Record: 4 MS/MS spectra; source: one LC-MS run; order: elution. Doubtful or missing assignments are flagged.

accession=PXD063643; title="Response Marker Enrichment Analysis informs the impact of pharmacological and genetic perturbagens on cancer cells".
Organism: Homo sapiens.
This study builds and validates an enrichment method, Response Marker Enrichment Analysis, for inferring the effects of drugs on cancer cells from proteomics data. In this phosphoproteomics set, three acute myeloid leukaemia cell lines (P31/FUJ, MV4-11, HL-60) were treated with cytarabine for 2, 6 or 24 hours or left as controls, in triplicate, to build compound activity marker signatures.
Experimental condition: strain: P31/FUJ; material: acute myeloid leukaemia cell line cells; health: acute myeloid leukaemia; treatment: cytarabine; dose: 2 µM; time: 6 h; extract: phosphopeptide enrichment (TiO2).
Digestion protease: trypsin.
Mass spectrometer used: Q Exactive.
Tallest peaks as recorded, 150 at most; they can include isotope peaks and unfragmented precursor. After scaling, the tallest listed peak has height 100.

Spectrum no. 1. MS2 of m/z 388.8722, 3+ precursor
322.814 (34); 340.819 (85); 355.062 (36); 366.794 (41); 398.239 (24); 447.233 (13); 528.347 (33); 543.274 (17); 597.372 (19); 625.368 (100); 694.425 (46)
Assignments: 528.347 is y5, 447.233 is y8++ +TPS[Phospho], 597.372 is y6-H3PO4, 694.425 is y7-H3PO4, 398.239 is y8-H3PO4++
Leading candidate: ATVTPS[Phospho]PVKGK
Match confidence: highly likely, 85%

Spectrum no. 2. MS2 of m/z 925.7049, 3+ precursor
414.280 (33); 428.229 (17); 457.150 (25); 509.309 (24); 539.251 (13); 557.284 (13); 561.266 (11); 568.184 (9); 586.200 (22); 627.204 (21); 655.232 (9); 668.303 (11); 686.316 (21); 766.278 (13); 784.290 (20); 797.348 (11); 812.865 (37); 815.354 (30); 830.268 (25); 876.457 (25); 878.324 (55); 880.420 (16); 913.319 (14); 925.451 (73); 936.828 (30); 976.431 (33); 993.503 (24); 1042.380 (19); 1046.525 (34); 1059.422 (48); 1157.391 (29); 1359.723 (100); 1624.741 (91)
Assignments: 655.232 is y5, 784.290 is y6 +E, 913.319 is y7 +E, 1042.380 is y8 +E, 1157.391 is y9 +D, 830.268 is y13++, 428.229 is y4-H3PO4, 686.316 is y6-H3PO4, 766.278 is y6-H2O, 815.354 is y7-H3PO4, 1059.422 is y9-H3PO4, 509.309 is b6-H2O, 457.150 is int(PDDE)
Leading candidate: GSLVGLVDYPDDEEEDEEEESS[Phospho]PR
Match confidence: more likely than not, 65%
Also possible: GSLVGLVDYPDDEEEDEEEES[Phospho]SPR (less likely, 25%)

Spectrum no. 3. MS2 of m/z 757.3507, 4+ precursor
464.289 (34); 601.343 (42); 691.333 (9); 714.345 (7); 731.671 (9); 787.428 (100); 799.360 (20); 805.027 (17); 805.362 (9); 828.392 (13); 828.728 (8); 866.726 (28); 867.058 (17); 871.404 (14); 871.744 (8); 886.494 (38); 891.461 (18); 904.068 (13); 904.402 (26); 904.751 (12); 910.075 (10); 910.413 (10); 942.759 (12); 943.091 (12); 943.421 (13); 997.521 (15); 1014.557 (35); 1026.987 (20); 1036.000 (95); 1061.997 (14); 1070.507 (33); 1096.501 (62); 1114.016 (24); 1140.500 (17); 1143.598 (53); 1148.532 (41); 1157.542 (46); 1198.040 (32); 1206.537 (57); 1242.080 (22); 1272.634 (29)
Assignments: 464.289 is y4, 601.343 is y5 +H, 787.428 is y6 +W, 886.494 is y7 +V, 1014.557 is y8 +Q, 1143.598 is y9 +E, 1272.634 is y10 +E, 1036.000 is y17++, 1206.537 is y20++ +SSS[Phospho], 866.726 is y22+++ +SV, 942.759 is y24+++ +VE, 904.068 is b23+++, 997.521 is y8-NH3, 1026.987 is y17-H2O++, 1070.507 is y18-H3PO4++, 1114.016 is y19-H3PO4++, 1157.542 is y20-H3PO4++, 867.058 is y22+++ M+1, 904.402 is b23+++ M+1, 943.091 is y24+++ M+1, 943.421 is y24+++ M+2
Leading candidate: SLVESVSSS[Phospho]PNKESNEEEQVWHFLGK
Match confidence: highly likely, 90%
Also possible: SLVESVSSSPNKES[Phospho]NEEEQVWHFLGK (less likely, 5%)

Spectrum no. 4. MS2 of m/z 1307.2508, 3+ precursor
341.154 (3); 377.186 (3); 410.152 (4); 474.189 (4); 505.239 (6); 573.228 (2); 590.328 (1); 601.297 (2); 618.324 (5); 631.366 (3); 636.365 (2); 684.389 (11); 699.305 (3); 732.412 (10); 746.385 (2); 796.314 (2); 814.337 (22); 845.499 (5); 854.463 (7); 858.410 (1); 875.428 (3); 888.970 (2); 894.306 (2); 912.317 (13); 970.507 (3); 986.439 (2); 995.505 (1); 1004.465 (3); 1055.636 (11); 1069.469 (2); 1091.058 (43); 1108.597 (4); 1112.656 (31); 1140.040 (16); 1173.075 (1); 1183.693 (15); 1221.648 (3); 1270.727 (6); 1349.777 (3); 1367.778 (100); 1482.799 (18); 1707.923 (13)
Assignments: 631.366 is y5, 732.412 is y6 +T, 845.499 is y7 +L, 1055.636 is y9 +PL, 1112.656 is y10 +G, 1183.693 is y11 +A, 1270.727 is y12 +S, 1367.778 is y13 +P, 684.389 is y13++, 1482.799 is y14 +D, 1707.923 is y16 +PQ, 854.463 is y16++, 1140.040 is y21++, 377.186 is b3 +TFQ, 505.239 is b4 +Q, 618.324 is b5 +I, 746.385 is b6 +Q, 875.428 is b7 +E, 1004.465 is b8 +E, 1349.777 is y13-H2O, 888.970 is y17-H3PO4++, 970.507 is y18-H3PO4++, 1091.058 is y21-H3PO4++, 601.297 is b5-NH3, 858.410 is b7-NH3, 590.328 is a5
Leading candidate: TFQQIQEEEDDDYPGSYS[Phospho]PQDPSAGPLLTEELIK
Match confidence: highly likely, 95%